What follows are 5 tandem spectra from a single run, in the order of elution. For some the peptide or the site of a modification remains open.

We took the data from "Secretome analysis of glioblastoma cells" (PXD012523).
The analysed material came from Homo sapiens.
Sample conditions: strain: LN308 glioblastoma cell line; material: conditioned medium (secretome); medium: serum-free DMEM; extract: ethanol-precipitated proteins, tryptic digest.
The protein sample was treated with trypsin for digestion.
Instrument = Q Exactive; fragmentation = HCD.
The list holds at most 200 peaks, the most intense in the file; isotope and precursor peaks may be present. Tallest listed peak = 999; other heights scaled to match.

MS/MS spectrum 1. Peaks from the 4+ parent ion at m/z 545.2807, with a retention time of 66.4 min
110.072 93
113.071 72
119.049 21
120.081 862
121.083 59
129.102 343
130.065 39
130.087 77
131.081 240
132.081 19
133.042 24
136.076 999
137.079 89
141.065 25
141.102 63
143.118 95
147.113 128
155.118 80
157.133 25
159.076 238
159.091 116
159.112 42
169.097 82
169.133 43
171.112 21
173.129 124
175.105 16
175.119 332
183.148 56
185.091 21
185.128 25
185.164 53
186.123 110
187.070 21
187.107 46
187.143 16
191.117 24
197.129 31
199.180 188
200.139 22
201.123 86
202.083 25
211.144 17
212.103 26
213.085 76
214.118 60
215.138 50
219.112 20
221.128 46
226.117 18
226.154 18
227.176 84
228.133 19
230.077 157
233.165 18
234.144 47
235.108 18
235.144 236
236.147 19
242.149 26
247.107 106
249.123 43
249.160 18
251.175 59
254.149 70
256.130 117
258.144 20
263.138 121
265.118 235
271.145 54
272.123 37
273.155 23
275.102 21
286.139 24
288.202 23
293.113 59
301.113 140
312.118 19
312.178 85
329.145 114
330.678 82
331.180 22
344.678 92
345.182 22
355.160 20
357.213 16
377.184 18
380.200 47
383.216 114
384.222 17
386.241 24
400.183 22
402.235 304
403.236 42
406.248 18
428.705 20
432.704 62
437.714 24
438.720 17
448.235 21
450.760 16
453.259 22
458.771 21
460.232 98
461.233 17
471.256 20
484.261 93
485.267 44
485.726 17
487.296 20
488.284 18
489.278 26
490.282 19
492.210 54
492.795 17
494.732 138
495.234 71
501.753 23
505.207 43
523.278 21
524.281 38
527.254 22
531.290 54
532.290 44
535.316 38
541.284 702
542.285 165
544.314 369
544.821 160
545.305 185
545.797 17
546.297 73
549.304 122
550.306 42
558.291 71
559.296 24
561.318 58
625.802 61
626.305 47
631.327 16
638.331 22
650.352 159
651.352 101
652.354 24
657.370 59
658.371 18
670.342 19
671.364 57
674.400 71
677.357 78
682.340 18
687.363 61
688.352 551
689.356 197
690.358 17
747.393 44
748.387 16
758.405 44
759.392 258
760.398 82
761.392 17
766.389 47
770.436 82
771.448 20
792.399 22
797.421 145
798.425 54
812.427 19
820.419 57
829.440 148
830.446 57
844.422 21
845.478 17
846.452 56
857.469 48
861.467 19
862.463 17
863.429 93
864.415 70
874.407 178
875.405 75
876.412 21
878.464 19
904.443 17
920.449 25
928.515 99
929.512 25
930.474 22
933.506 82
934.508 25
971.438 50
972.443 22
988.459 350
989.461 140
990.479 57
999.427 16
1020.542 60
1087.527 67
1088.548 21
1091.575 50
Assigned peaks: 110.07 imm H; 120.08 imm F; 121.08 imm F isotope; 131.08 a2; 136.08 imm Y; 137.08 imm Y isotope; 141.07 b2-H2O; 143.12 LG-CO internal; 159.08 b2; 171.11 LG internal; 173.13 SL-CO internal; 175.12 y1; 186.12 VN-CO internal; 187.07 DA internal; 191.12 AF-CO internal; 201.12 SL internal; 202.08 ND-CO internal; 214.12 VN internal; 219.11 AF internal; 230.08 ND internal; 235.14 VY-CO internal; 236.15 VY-CO internal isotope; 254.15 b3-H2O; 263.14 VY internal; 271.15 y5²⁺; 272.12 GDV internal; 273.16 SK[+57.0215] internal; 286.14 LGD internal; 301.11 NDA internal; 312.18 y2; 329.15 VND internal; 344.68 y6²⁺; 345.18 y6²⁺ isotope; 377.18 YVN internal; 380.20 y7²⁺; 383.22 y3; 384.22 y3 isotope; 386.24 LSK[+57.0215] internal; 400.18 VNDA internal; 428.71 y8-H2O²⁺; 437.71 y8²⁺; 471.26 K[+57.0215]LGD internal; 484.26 y4; 485.27 y4 isotope; 485.73 y9-H2O²⁺; 492.21 YVND internal; 494.73 y9²⁺; 495.23 y9²⁺ isotope; 523.28 y5-H2O; 541.28 y5; 542.29 y5 isotope; 625.80 y11²⁺; 626.31 y11²⁺ isotope; 670.34 y6-H2O; 688.35 y6; 689.36 y6 isotope; 690.36 y6 2nd isotope; 759.39 y7; 760.40 y7 isotope; 812.43 b8-NH3; 829.44 b8; 830.45 b8 isotope; 874.41 y8; 875.41 y8 isotope; 876.41 y8 2nd isotope; 928.52 b9; 929.51 b9 isotope; 971.44 y9-NH3; 972.44 y9-NH3 isotope; 988.46 y9; 989.46 y9 isotope; 1087.53 y10; 1091.58 b10
Proposed sequence: ASLSK[+57.0215]LGDVYVNDAFGTAHR
Conf.: 60%
Other possibilities: ASLSKLGD[+57.0215]VYVNDAFGTAHR, probability 15%
These differ only in where the modification sits.

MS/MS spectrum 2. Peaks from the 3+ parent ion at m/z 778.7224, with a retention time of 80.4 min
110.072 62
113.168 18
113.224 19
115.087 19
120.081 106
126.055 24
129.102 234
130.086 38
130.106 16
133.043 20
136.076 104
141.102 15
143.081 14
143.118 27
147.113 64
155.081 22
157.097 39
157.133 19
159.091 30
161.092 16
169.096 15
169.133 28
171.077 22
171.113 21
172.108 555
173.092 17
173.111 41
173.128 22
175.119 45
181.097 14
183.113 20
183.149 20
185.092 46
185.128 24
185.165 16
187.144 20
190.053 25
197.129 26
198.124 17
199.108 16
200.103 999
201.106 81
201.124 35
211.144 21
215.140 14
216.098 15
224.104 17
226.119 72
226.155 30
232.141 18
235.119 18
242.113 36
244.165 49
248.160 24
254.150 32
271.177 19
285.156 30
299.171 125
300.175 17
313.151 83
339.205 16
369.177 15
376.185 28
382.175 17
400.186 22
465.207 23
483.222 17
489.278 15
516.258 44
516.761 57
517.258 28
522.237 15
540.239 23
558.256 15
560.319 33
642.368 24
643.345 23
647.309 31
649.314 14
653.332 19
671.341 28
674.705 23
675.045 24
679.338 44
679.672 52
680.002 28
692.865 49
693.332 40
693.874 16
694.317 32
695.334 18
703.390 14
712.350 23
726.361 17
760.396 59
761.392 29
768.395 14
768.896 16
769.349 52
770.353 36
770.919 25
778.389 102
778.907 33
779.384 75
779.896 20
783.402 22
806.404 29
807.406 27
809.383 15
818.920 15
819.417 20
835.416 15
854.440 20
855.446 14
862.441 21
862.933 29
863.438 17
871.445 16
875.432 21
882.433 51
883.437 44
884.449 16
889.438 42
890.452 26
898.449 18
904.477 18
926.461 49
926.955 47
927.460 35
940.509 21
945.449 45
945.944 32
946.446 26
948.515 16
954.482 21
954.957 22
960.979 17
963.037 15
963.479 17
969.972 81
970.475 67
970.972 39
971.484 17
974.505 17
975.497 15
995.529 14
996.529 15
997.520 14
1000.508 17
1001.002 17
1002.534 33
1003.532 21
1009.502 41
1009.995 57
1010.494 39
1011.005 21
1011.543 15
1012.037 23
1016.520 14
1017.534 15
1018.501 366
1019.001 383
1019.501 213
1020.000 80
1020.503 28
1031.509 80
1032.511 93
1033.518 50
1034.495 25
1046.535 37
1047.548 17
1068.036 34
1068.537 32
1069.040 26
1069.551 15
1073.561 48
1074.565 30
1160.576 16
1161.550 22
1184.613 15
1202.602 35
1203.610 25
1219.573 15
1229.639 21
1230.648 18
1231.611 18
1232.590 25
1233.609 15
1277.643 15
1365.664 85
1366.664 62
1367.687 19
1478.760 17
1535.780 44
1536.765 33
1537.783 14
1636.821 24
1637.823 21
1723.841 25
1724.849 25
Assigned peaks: none made
Proposed sequence: no reliable match

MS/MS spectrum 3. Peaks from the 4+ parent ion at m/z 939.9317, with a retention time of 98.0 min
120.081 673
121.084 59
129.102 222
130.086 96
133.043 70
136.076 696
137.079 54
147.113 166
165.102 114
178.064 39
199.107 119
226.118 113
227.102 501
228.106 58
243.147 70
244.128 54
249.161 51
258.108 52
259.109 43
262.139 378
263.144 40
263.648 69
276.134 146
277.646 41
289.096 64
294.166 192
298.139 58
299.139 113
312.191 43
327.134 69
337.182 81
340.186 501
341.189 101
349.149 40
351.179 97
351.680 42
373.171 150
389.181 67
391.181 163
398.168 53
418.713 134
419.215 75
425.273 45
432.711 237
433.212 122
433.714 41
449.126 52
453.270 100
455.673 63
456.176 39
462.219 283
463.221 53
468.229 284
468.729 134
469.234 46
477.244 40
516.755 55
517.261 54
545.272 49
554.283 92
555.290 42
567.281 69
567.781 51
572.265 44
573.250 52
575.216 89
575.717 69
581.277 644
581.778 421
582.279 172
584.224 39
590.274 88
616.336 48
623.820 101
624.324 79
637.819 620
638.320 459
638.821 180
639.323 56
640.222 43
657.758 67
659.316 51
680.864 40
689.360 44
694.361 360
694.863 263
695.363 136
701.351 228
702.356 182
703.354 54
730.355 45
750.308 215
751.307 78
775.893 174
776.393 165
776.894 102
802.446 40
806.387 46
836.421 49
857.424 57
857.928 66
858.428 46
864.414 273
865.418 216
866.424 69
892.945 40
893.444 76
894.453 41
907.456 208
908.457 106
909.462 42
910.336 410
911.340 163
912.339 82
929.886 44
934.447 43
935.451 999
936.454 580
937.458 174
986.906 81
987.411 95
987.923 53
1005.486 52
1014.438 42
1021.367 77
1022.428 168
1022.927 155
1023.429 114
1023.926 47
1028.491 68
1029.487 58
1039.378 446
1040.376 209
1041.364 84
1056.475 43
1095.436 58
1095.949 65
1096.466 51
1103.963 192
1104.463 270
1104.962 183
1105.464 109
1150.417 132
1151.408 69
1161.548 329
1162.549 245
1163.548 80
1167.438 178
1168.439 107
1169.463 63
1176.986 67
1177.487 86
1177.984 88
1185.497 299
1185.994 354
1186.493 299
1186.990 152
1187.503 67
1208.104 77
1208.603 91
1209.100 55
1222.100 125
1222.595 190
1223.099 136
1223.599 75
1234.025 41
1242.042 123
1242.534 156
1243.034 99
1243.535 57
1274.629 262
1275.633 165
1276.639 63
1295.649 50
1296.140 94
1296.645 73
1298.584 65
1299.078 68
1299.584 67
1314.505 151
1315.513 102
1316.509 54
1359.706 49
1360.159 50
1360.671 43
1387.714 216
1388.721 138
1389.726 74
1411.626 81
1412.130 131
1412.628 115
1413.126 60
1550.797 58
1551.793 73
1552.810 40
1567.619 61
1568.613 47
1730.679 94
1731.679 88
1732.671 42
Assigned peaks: 120.08 imm F; 121.08 imm F isotope; 129.10 y1-H2O; 130.09 y1-NH3; 133.04 imm C(cam); 136.08 imm Y; 137.08 imm Y isotope; 147.11 y1; 199.11 PE-CO internal; 227.10 PE internal; 228.11 PE internal isotope; 243.15 NK internal; 244.13 y2-H2O; 258.11 QE internal; 262.14 y2; 263.14 y2 isotope; 276.13 FQ internal; 277.65 b4²⁺; 289.10 C[+57.0215]Q internal; 294.17 b2; 298.14 APE internal; 299.14 YY-CO internal; 327.13 YY internal; 340.19 PEL internal; 341.19 PEL internal isotope; 349.15 YAN internal; 351.18 b5²⁺; 351.68 b5²⁺ isotope; 373.17 y3-H2O; 389.18 KYN[-17.0265] internal; 391.18 y3; 398.17 YYA internal; 432.71 b6²⁺; 433.21 b6²⁺ isotope; 433.71 b6²⁺ 2nd isotope; 449.13 C[+57.0215]C[+57.0215]Q internal; 453.27 PELL internal; 455.67 y7²⁺; 456.18 y7²⁺ isotope; 462.22 y4; 463.22 y4 isotope; 468.23 b7²⁺; 468.73 b7²⁺ isotope; 469.23 b7²⁺ 2nd isotope; 477.24 YANK internal; 516.76 b8²⁺; 517.26 b8²⁺ isotope; 554.28 b4; 555.29 b4 isotope; 572.27 y5-H2O; 573.25 y5-NH3; 575.22 y9-H2O²⁺; 575.72 y9-H2O²⁺ isotope; 581.28 b9²⁺; 581.78 b9²⁺ isotope; 582.28 b9²⁺ 2nd isotope; 584.22 y9²⁺; 590.27 y5; 616.34 PELLY internal; 637.82 b10²⁺; 638.32 b10²⁺ isotope; 638.82 b10²⁺ 2nd isotope; 639.32 b10²⁺ 3rd isotope; 657.76 y10²⁺; 694.36 b11²⁺; 694.86 b11²⁺ isotope; 695.36 b11²⁺ 2nd isotope; 701.35 b5; 702.36 b5 isotope; 703.35 b5 2nd isotope; 750.31 y6; 751.31 y6 isotope; 775.89 b12²⁺; 776.39 b12²⁺ isotope; 776.89 b12²⁺ 2nd isotope; 836.42 a6; 857.42 b13²⁺; 857.93 b13²⁺ isotope; 858.43 b13²⁺ 2nd isotope; 864.41 b6; 865.42 b6 isotope; 866.42 b6 2nd isotope; 892.95 b14²⁺; 893.44 b14²⁺ isotope; 907.46 a7; 908.46 a7 isotope; 909.46 a7 2nd isotope; 910.34 y7; 911.34 y7 isotope; 912.34 y7 2nd isotope; 929.89 y15²⁺; 935.45 b7; 936.45 b7 isotope; 937.46 b7 2nd isotope; 986.91 y16²⁺; 987.41 y16²⁺ isotope; 1021.37 y8-H2O; 1022.43 y17²⁺; 1022.93 y17²⁺ isotope; 1023.43 y17²⁺ 2nd isotope; 1023.93 y17²⁺ 3rd isotope; 1039.38 y8; 1040.38 y8 isotope; 1056.48 b25³⁺; 1103.96 y18²⁺; 1104.46 y18²⁺ isotope; 1104.96 y18²⁺ 2nd isotope; 1105.46 y18²⁺ 3rd isotope; 1150.42 y9-NH3; 1161.55 b9; 1162.55 b9 isotope; 1163.55 b9 2nd isotope; 1167.44 y9; 1168.44 y9 isotope; 1176.99 y19-NH3²⁺; 1177.49 y19-NH3²⁺ isotope; 1177.98 y19-NH3²⁺ 2nd isotope; 1185.50 y19²⁺; 1185.99 y19²⁺ isotope; 1186.49 y19²⁺ 2nd isotope; 1186.99 y19²⁺ 3rd isotope; 1222.10 b20²⁺; 1222.60 b20²⁺ isotope; 1223.10 b20²⁺ 2nd isotope; 1223.60 b20²⁺ 3rd isotope; 1242.04 y20²⁺; 1242.53 y20²⁺ isotope; 1243.03 y20²⁺ 2nd isotope; 1243.54 y20²⁺ 3rd isotope; 1274.63 b10; 1275.63 b10 isotope; 1276.64 b10 2nd isotope; 1298.58 y21²⁺; 1299.08 y21²⁺ isotope; 1299.58 y21²⁺ 2nd isotope; 1314.51 y10; 1315.51 y10 isotope; 1316.51 y10 2nd isotope; 1387.71 b11; 1388.72 b11 isotope; 1389.73 b11 2nd isotope; 1411.63 y23²⁺; 1412.13 y23²⁺ isotope; 1412.63 y23²⁺ 2nd isotope; 1413.13 y23²⁺ 3rd isotope; 1567.62 y13; 1568.61 y13 isotope; 1730.68 y14; 1731.68 y14 isotope; 1732.67 y14 2nd isotope
Proposed sequence: RHPYFYAPELLYYANKYN[-17.0265]GVFQEC[+57.0215]C[+57.0215]QAEDK
Conf.: 65%
Other possibilities: RHPYFYAPELLYYAN[-17.0265]KYNGVFQEC[+57.0215]C[+57.0215]QAEDK, probability 5%
These differ only in where the modification sits.

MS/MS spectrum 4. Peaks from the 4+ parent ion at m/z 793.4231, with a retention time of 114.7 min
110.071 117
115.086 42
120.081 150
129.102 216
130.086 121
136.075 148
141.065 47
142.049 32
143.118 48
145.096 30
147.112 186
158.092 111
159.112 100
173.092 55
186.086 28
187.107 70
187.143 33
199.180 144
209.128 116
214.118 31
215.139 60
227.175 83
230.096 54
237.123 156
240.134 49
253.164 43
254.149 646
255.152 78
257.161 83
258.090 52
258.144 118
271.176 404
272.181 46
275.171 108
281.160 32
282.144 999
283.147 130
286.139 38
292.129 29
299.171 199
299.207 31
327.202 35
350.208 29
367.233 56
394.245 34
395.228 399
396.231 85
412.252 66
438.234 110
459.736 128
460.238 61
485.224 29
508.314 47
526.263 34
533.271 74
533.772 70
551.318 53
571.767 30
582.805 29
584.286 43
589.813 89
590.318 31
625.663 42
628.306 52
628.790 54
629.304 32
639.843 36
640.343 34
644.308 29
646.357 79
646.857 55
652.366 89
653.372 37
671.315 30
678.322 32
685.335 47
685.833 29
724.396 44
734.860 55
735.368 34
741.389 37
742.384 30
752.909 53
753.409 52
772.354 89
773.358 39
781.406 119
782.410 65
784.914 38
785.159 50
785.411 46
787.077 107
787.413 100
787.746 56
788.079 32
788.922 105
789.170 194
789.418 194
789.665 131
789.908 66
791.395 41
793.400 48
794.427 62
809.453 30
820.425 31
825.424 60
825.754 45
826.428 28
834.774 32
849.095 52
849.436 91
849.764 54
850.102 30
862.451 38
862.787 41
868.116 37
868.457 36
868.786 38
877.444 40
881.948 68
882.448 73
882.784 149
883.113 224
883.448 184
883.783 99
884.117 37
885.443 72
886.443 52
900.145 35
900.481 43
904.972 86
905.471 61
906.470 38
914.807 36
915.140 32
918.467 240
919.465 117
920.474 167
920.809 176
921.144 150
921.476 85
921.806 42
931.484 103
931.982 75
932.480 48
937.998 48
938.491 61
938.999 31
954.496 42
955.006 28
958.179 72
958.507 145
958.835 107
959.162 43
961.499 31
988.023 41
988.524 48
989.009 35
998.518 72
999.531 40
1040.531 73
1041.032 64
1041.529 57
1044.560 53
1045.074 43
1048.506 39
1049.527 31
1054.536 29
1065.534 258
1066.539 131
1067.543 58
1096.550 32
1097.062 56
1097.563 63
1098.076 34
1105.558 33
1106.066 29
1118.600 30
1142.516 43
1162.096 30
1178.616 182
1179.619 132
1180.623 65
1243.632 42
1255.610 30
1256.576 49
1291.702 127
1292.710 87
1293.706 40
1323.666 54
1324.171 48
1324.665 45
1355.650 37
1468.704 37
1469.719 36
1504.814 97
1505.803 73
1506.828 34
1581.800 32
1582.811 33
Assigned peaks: 110.07 imm H; 120.08 imm F; 129.10 y1-H2O; 130.09 y1-NH3; 136.08 imm Y; 145.10 TA-CO internal; 147.11 y1; 158.09 a1; 173.09 TA internal; 186.09 b1; 187.14 LT-CO internal; 199.18 LL-CO internal; 214.12 VN internal; 215.14 LT internal; 227.18 LL internal; 230.10 PC[+57.0215]-CO internal; 257.16 y2-H2O; 258.09 PC[+57.0215] internal; 258.14 y2-NH3; 271.18 a2; 272.18 a2 isotope; 275.17 y2; 281.16 b2-H2O; 282.14 b2-NH3; 283.15 b2-NH3 isotope; 292.13 YQ internal; 299.17 b2; 327.20 IGGV internal; 394.25 b3-H2O; 395.23 b3-NH3; 396.23 b3-NH3 isotope; 412.25 b3; 438.23 y3; 459.74 y7²⁺; 460.24 y7²⁺ isotope; 508.31 b4-NH3; 533.27 y8²⁺; 533.77 y8²⁺ isotope; 551.32 y4; 584.29 PC[+57.0215]IGGV internal; 589.81 y9²⁺; 590.32 y9²⁺ isotope; 625.66 y16³⁺; 639.84 b11-H2O²⁺; 640.34 b11-H2O²⁺ isotope; 646.36 y10²⁺; 646.86 y10²⁺ isotope; 652.37 y5; 653.37 y5 isotope; 724.40 y12²⁺; 752.91 y13²⁺; 753.41 y13²⁺ isotope; 781.41 y6; 782.41 y6 isotope; 787.08 y20³⁺; 787.41 y20³⁺ isotope; 787.75 y20³⁺ 2nd isotope; 788.08 y20³⁺ 3rd isotope; 788.92 prec-H2O⁴⁺; 789.17 prec-NH3⁴⁺; 789.42 prec-NH3⁴⁺ isotope; 789.67 prec-NH3⁴⁺ 2nd isotope; 809.45 y14²⁺; 825.42 y21³⁺; 825.75 y21³⁺ isotope; 849.10 y22³⁺; 849.44 y22³⁺ isotope; 849.76 y22³⁺ 2nd isotope; 850.10 y22³⁺ 3rd isotope; 881.95 b16-H2O²⁺; 882.45 b16-H2O²⁺ isotope; 882.78 y23³⁺; 883.11 y23³⁺ isotope; 883.45 y23³⁺ 2nd isotope; 883.78 y23³⁺ 3rd isotope; 918.47 y7; 919.47 y7 isotope; 920.47 y24³⁺; 920.81 y24³⁺ isotope; 921.14 y24³⁺ 2nd isotope; 921.48 y24³⁺ 3rd isotope; 931.48 b17-H2O²⁺; 931.98 b17-H2O²⁺ isotope; 932.48 b17-H2O²⁺ 2nd isotope; 938.00 y16²⁺; 958.18 y25³⁺; 958.51 y25³⁺ isotope; 958.84 y25³⁺ 2nd isotope; 959.16 y25³⁺ 3rd isotope; 988.02 b18-H2O²⁺; 988.52 b18-H2O²⁺ isotope; 1048.51 y8-NH3; 1065.53 y8; 1066.54 y8 isotope; 1067.54 y8 2nd isotope; 1118.60 b20-NH3²⁺; 1178.62 y9; 1179.62 y9 isotope; 1180.62 y9 2nd isotope; 1291.70 y10; 1292.71 y10 isotope; 1293.71 y10 2nd isotope; 1323.67 y23²⁺; 1324.17 y23²⁺ isotope; 1324.67 y23²⁺ 2nd isotope; 1504.81 y13
Proposed sequence: [+57.0215]-QLLLTADDRVNPC[+57.0215]IGGVILFHETLYQK
Conf.: 55%

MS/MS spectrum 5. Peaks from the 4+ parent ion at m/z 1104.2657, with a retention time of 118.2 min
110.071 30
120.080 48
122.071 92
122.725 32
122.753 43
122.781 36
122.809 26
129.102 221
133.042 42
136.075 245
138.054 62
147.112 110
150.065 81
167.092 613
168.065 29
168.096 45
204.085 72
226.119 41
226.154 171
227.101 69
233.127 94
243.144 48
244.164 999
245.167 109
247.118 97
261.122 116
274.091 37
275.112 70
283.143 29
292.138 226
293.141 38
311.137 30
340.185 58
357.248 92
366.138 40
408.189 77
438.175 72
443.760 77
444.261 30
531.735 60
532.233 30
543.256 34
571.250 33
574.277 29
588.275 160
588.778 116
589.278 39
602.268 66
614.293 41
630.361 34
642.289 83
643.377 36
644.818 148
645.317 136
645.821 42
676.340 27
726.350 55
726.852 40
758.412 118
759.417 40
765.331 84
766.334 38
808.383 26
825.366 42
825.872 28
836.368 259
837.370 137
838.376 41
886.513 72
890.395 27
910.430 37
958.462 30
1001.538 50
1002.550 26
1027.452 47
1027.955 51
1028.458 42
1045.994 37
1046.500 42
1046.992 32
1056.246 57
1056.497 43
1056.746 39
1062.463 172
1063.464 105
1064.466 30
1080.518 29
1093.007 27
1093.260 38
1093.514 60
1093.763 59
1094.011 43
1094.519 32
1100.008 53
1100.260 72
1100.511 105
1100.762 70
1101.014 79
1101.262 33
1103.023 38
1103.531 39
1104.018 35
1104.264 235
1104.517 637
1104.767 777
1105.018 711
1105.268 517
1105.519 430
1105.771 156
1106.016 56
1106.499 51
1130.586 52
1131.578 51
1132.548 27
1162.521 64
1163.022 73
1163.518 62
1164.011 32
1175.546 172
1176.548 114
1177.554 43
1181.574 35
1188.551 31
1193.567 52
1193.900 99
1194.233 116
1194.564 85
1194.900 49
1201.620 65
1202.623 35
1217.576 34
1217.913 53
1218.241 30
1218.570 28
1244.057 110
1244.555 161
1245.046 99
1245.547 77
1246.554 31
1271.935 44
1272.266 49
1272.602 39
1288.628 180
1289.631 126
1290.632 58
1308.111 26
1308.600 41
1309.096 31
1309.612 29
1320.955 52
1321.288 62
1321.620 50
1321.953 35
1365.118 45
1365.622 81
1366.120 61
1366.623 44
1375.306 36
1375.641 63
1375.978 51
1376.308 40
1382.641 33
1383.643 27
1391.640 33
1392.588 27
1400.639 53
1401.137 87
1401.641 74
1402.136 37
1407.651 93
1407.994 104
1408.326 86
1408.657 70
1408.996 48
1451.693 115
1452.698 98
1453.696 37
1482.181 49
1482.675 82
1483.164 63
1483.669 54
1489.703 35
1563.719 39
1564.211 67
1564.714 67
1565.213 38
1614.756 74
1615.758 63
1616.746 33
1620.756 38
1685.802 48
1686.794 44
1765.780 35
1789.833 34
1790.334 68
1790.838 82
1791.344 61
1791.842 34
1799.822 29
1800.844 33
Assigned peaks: 110.07 imm H; 120.08 imm F; 129.10 y1-H2O; 133.04 imm C(cam); 136.08 imm Y; 147.11 y1; 167.09 a1; 168.10 a1 isotope; 226.15 y2-H2O; 227.10 PE internal; 233.13 PY-CO internal; 243.14 NK internal; 244.16 y2; 245.17 y2 isotope; 261.12 PY internal; 283.14 YF-CO internal; 292.14 b2; 293.14 b2 isotope; 311.14 YF internal; 340.19 PEL internal; 357.25 y3; 408.19 PYF internal; 443.76 y8²⁺; 444.26 y8²⁺ isotope; 531.74 b8²⁺; 532.23 b8²⁺ isotope; 571.25 PYFY internal; 574.28 a4; 588.28 b9²⁺; 588.78 b9²⁺ isotope; 589.28 b9²⁺ 2nd isotope; 602.27 b4; 630.36 y5; 642.29 PYFYA internal; 644.82 b10²⁺; 645.32 b10²⁺ isotope; 645.82 b10²⁺ 2nd isotope; 726.35 b11²⁺; 726.85 b11²⁺ isotope; 758.41 y7; 759.42 y7 isotope; 765.33 b5; 766.33 b5 isotope; 825.37 y14²⁺; 825.87 y14²⁺ isotope; 836.37 b6; 837.37 b6 isotope; 838.38 b6 2nd isotope; 886.51 y8; 1001.54 y9; 1002.55 y9 isotope; 1027.45 y17²⁺; 1027.96 y17²⁺ isotope; 1028.46 y17²⁺ 2nd isotope; 1045.99 b16²⁺; 1046.50 b16²⁺ isotope; 1062.46 b8; 1063.46 b8 isotope; 1064.47 b8 2nd isotope; 1100.01 prec-NH3⁴⁺; 1100.26 prec-NH3⁴⁺ isotope; 1100.51 prec-NH3⁴⁺ 2nd isotope; 1100.76 prec-NH3⁴⁺ 3rd isotope; 1104.26 prec⁴⁺; 1104.52 prec⁴⁺ isotope; 1104.77 prec⁴⁺ 2nd isotope; 1105.02 prec⁴⁺ 3rd isotope; 1130.59 y10; 1162.52 y20²⁺; 1163.02 y20²⁺ isotope; 1163.52 y20²⁺ 2nd isotope; 1164.01 y20²⁺ 3rd isotope; 1175.55 b9; 1176.55 b9 isotope; 1177.55 b9 2nd isotope; 1193.57 y30³⁺; 1193.90 y30³⁺ isotope; 1194.23 y30³⁺ 2nd isotope; 1194.56 y30³⁺ 3rd isotope; 1201.62 y11; 1202.62 y11 isotope; 1244.06 y21²⁺; 1244.56 y21²⁺ isotope; 1245.05 y21²⁺ 2nd isotope; 1245.55 y21²⁺ 3rd isotope; 1288.63 b10; 1289.63 b10 isotope; 1290.63 b10 2nd isotope; 1308.11 y22²⁺; 1365.12 y23²⁺; 1365.62 y23²⁺ isotope; 1366.12 y23²⁺ 2nd isotope; 1366.62 y23²⁺ 3rd isotope; 1391.64 y24-H2O²⁺; 1400.64 y24²⁺; 1401.14 y24²⁺ isotope; 1401.64 y24²⁺ 2nd isotope; 1402.14 y24²⁺ 3rd isotope; 1451.69 b11; 1452.70 b11 isotope; 1453.70 b11 2nd isotope; 1482.18 y25²⁺; 1482.68 y25²⁺ isotope; 1483.16 y25²⁺ 2nd isotope; 1483.67 y25²⁺ 3rd isotope; 1489.70 y13; 1614.76 b12; 1615.76 b12 isotope; 1685.80 b13; 1686.79 b13 isotope; 1789.83 y30²⁺; 1790.33 y30²⁺ isotope; 1790.84 y30²⁺ 2nd isotope; 1791.34 y30²⁺ 3rd isotope; 1799.82 b14
Proposed sequence: H[+57.0215]PYFYAPELLYYANKYNGVFQEC[+57.0215]C[+57.0215]QAEDKGAC[+57.0215]LLPK
Conf.: 70%